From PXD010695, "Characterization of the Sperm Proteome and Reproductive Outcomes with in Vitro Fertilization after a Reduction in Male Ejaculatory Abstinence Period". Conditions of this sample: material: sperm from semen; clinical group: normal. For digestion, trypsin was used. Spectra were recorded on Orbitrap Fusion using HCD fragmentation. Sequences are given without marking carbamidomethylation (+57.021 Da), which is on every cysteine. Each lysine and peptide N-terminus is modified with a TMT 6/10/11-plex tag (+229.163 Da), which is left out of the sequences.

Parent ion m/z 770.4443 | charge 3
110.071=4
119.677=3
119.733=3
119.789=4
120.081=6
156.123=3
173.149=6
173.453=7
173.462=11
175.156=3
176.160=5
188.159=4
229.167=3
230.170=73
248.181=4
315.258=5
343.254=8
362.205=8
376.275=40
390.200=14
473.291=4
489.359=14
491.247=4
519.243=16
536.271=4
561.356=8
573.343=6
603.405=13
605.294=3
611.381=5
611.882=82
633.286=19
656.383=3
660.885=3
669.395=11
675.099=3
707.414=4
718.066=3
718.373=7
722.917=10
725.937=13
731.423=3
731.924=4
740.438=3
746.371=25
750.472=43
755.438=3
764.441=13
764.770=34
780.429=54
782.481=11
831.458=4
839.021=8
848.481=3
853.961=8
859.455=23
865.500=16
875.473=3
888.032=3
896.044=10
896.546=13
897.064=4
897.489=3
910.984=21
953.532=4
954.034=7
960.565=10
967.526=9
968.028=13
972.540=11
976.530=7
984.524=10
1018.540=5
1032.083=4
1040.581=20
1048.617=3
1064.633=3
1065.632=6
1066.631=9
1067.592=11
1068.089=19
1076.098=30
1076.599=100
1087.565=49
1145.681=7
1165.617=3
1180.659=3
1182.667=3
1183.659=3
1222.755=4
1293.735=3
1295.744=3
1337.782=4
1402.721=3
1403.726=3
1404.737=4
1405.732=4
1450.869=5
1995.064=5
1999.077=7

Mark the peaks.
{"y1": 376.28, "y2": 489.36, "y3": 603.41, "y4": 750.47, "y5": 865.50, "y6": 1222.76, "y6 2+": 611.88, "y7": 1337.78, "y7 2+": 669.40, "y8": 1450.87, "y8 2+": 725.94, "y9 2+": 782.48, "y10 2+": 839.02, "y11 2+": 896.04, "y12 2+": 960.57, "b1": 390.20, "b2": 519.24, "b3": 633.29, "b4": 746.37, "b5": 859.46, "b6": 972.54, "b7": 1087.57, "b8 2+": 722.92, "b9 2+": 780.43, "b10 2+": 853.96, "b11 2+": 910.98, "b12 2+": 967.53, "y7-NH3 2+": 660.89, "a1": 362.21, "a2": 491.25, "a3": 605.29, "a4": 718.37, "a5": 831.46, "precursor-H2O 3+": 764.44, "precursor-NH3 3+": 764.77, "internal DK": 473.29, "imm. F": 120.08, "cleaved tag": 230.17, "y11 2+ isotope": 896.55, "b12 2+ isotope": 968.03}

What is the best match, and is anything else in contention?
* CENLLLDKDFNIK (0.99)

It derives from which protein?
Testis-specific serine/threonine-protein kinase 2 (TSSK2, Q96PF2), residues 139 to 151.

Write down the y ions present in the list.
y1, y2, y3, y4, y5, y6, y7, y8, y9, y10, y11 and y12.

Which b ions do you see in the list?
b1, b2, b3, b4, b5, b6, b7, b8, b9, b10, b11 and b12.